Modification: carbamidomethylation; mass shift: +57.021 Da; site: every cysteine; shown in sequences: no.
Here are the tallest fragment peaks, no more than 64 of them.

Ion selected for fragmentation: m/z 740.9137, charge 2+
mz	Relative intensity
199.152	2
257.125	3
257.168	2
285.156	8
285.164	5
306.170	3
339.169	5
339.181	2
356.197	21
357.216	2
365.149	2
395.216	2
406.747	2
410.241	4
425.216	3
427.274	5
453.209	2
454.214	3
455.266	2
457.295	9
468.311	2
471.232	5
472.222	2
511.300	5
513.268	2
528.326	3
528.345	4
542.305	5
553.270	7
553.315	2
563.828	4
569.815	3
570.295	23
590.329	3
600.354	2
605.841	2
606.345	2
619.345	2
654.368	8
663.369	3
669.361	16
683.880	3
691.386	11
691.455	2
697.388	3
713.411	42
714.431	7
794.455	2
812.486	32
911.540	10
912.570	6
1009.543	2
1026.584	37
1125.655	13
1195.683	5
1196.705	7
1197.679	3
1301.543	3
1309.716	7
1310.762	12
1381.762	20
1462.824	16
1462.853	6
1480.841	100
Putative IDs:
#1 VGQAVDVVGQAGRPK 0.99
Elemental formula: C63H109N21O20
Theoretical neutral mass: 1479.8158 Da
Precursor error: -2.0 ppm
Share of listed intensity explained: 73%
Residues whose order the peaks leave open: G2-Q3, G9-Q10, G12-R13, P14-K15
Explained peaks:
m/z 1480.841: p
m/z 713.411: y7
m/z 1026.584: y10
m/z 812.486: y8
m/z 570.295: b6
m/z 356.197: b4
m/z 1381.762: y14
m/z 669.361: b7
m/z 1125.655: y11
m/z 691.386: y14^2
m/z 911.540: y9
m/z 457.295: y4
m/z 285.156: b3
m/z 654.368: y13-17^2
m/z 553.270: b6-17
m/z 1196.705: y12
m/z 511.300: y5-17
m/z 339.169: b4-17
m/z 427.274: a5
m/z 257.125: int. GQA
m/z 590.329: y12-17^2
m/z 528.326: y5
m/z 1009.543: y10-17
m/z 257.168: a3
m/z 455.266: b5
m/z 619.345: b13^2
m/z 406.747: y8^2
m/z 357.216: y7^2

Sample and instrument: Biological source: Arabidopsis thaliana. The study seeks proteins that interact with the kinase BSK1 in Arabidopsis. Sample details: material: seedlings; time: 10 days; extract: anti-GFP immunoprecipitation. Proteins were proteolysed with trypsin. The instrument in this experiment was timsTOF Pro; ions were fragmented by CID.